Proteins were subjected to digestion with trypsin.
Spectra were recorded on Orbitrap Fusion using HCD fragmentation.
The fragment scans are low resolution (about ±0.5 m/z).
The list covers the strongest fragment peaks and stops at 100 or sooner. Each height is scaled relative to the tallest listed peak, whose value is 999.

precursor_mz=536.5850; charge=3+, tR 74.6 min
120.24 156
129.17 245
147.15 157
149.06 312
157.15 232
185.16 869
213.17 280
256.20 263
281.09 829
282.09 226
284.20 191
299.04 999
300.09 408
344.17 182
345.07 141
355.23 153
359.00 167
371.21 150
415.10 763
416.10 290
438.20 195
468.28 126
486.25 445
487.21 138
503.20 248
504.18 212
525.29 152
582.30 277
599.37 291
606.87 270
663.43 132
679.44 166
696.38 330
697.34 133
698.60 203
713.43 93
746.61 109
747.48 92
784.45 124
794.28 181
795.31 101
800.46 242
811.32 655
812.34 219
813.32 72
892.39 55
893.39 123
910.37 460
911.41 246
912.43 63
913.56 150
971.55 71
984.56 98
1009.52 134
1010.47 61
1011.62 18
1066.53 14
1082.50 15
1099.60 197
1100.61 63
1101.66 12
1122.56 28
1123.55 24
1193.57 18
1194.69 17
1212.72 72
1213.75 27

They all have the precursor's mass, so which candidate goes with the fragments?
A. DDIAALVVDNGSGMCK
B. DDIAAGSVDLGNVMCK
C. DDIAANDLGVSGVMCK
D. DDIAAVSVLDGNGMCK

Option A. b and y ions matched to peaks: 17 for A, 7 for B, 9 for C and 9 for D.

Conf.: secure, 99%
Peak identities:
415.10: b4
811.32: y8
910.37: y9
486.25: b5
696.38: y7
599.37: b6
416.10: b4 13C
213.17: b2-H2O
582.30: y6
911.41: y9 13C
129.17: y1-H2O
812.34: y8 13C
438.20: y4
344.17: b3
794.28: y8-NH3
147.15: y1
525.29: y5
487.21: b5 13C
1009.52: y10
697.34: y7 13C
468.28: b5-H2O
893.39: y9-NH3
795.31: y8-NH3 13C
1010.47: y10 13C
892.39: y9-H2O
1122.56: y11
1123.55: y11 13C
1193.57: y12
1066.53: b11-NH3